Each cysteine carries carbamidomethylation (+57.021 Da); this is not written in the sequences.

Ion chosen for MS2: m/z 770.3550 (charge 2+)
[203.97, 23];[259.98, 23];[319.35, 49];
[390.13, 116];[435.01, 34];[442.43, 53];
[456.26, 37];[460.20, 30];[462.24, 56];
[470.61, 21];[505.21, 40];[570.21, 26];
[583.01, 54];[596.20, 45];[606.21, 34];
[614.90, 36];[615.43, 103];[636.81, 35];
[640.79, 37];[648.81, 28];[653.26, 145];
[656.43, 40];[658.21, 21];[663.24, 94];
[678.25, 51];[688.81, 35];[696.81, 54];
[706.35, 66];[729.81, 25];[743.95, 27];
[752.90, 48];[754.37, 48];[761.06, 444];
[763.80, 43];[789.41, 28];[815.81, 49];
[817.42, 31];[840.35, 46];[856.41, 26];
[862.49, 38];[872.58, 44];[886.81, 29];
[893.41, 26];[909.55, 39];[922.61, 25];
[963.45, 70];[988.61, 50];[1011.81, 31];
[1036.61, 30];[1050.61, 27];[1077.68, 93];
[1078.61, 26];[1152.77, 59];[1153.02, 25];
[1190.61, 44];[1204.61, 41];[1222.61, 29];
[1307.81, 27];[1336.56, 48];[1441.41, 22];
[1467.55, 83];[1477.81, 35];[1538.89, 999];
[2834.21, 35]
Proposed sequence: YADLNTENYHDGK
Assignment confidence: very high, 99%
Other candidates: none close
Precursor error: +20.6 ppm
Share of listed intensity explained: 28%
Protein: PilZ domain-containing protein (dnm_047780, A0A975BNI2)
Order not shown by the fragments: Y1-A2, E7-Y9, G12-K13
Explained peaks: 203.97 = y2, 319.35 = y3, 456.26 = y4, 862.49 = y7, 963.45 = y8, 1077.68 = y9, 1190.61 = y10, 653.26 = y11(2+), 678.25 = b6, 1336.56 = b11, 789.41 = b7-H2O, 1204.61 = b10-NH3, 893.41 = a8, 761.06 = p-H2O(2+), 1078.61 = y9 13C

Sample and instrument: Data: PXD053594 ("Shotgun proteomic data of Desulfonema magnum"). In terms of species, the sample is from Desulfonema magnum str. Montpellier. Recorded for this sample: material: cells; medium: 4-hydroxybenzoate; extract: whole-cell lysate, in-solution tryptic digest (shotgun). The digest was prepared with trypsin. Source instrument: Bruker Daltonics amaZon series. The fragment scans are low resolution (about ±0.5 m/z).